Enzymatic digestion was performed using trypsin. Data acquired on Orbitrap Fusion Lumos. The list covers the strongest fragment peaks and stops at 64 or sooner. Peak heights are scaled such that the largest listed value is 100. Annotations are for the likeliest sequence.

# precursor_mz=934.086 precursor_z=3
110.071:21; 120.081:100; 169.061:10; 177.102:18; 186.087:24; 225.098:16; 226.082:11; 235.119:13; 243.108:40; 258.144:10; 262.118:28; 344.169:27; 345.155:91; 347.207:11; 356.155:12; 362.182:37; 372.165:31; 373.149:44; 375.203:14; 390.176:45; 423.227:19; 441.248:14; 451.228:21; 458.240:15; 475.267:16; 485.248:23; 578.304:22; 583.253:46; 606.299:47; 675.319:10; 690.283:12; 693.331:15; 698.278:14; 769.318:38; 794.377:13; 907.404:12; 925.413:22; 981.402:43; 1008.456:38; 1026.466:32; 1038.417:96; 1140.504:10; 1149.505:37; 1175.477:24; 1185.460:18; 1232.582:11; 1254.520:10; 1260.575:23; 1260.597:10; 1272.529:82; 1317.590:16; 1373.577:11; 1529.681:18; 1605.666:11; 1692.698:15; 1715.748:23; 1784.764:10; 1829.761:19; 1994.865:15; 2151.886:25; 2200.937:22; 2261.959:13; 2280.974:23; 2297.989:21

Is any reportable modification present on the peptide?
Yes; carbamidomethylation on C24.

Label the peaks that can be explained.
immonium H (110.071), immonium F (120.081), b2-NH3 (169.061), b2 (186.087), b3-H2O (225.098), b3-NH3 (226.082), internal-PH (235.119), b3 (243.108), y2-H2O (258.144), internal-GGF (262.118), internal-PGGGS (356.155), a4 (362.182), b4-H2O (372.165), b4-NH3 (373.149), internal-GGFL (375.203), b4 (390.176), y3 (423.227), b5-H2O (485.248), y4 (583.253), y5 (698.278), y6 (769.318), y8 (981.402), y9 (1038.417), y22++ (1149.505), y10 (1175.477), y11-H2O (1254.520), y11 (1272.529), y12 (1373.577), y14 (1605.666), y15 (1692.698), y16 (1829.761), y21 (2200.937), y22-NH3 (2280.974), y22 (2297.989)

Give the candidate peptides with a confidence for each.
QGGFLPGGGSLHSTMTPHGPDADC[+57.0215]FEK
How sure: firm

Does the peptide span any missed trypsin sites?
No, none.